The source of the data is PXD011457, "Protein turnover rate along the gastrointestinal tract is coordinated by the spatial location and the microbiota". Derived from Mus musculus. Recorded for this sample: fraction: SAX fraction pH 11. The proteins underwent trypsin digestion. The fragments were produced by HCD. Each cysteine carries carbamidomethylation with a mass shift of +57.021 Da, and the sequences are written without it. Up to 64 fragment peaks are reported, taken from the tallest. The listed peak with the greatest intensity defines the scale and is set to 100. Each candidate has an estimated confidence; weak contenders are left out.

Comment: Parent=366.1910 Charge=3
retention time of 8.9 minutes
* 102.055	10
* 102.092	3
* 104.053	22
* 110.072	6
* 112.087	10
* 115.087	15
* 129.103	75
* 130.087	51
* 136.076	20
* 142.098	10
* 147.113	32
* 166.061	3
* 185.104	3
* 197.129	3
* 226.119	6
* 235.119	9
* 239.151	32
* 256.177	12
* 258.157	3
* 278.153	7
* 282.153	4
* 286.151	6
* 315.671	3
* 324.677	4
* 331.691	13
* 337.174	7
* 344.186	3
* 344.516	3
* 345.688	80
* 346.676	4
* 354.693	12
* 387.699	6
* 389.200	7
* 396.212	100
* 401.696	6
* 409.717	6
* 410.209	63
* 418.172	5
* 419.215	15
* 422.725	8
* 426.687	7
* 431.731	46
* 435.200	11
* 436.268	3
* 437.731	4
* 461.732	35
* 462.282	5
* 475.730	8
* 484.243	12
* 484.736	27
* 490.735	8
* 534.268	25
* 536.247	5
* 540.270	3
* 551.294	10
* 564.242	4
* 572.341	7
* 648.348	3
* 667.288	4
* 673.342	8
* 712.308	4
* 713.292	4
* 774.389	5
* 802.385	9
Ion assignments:
- 147.113: y1 +K
- 278.153: y2 +M
- 282.153: y4++ +RE
- 256.177: b2 +VR
- 534.268: b4 +YD
- 345.688: b5++ +R
- 410.209: b6++ +E
- 475.730: b7++ +M
- 129.103: y1-H2O
- 130.087: y1-NH3
- 490.735: y7-NH3++
- 239.151: b2-NH3
- 673.342: b5-NH3
- 337.174: b5-NH3++
- 802.385: b6-NH3
- 401.696: b6-NH3++
- 258.157: int(RE-CO)
- 286.151: int(RE)
- 435.200: int(RYD)
- 564.242: int(YDRE)
- 102.055: E immonium
- 104.053: M immonium
- 112.087: R-NH3 immonium
- 136.076: Y immonium
Leading candidate: VRYDREMK
Reliability: high, 99%
PTMs: none; Elemental formula: C46H77N15O14S; Matched intensity: 54%; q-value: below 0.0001; Protein: High mobility group protein B3 (Hmgb3, O54879); Species: Mus musculus; Residues whose order the peaks leave open: V1-R2, Y3-D4